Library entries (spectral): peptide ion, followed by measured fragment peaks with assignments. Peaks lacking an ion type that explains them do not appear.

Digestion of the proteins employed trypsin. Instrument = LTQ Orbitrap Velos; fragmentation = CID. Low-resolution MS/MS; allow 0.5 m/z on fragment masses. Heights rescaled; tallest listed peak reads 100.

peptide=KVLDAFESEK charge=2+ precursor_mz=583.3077
211.17/6 b2-17
228.16/12 b2
341.24/5 b3
363.16/12 y3
438.33/4 b4-18
456.33/19 b4
457.32/4 b4+i
474.34/3 y4-18
492.31/6 y4
527.39/4 b5
574.60/100 prec-18^2
639.33/9 y5
674.47/4 b6
710.38/40 y6
711.39/9 y6+i
803.50/10 b7
807.44/7 y7-18
825.39/28 y7
826.41/9 y7+i
890.47/4 b8
938.53/95 y8
939.52/28 y8+i
1019.60/12 b9
1037.54/60 y9
1038.56/26 y9+i
Match confidence: 0.99

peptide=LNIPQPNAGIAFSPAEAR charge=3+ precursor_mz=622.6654
228.09/13 b2
272.19/14 y5^2
341.18/20 b3
509.83/66 y10^2 or b10^2
543.26/71 y5
544.31/25 y5+i
545.39/83 y11^2 or b11^2
566.37/39 b5
567.38/13 b5+i
630.34/37 y6
631.46/15 y6+i
650.98/58 y13^2
662.29/45 b13^2
763.57/100 y15^2
777.35/90 y7
778.39/26 y7+i
811.03/14 b16^2 or y16-18^2
848.46/43 y8 or b8
905.59/21 b9
1018.64/20 b10 or y10
1089.66/16 y11 or b11
Match confidence: 0.99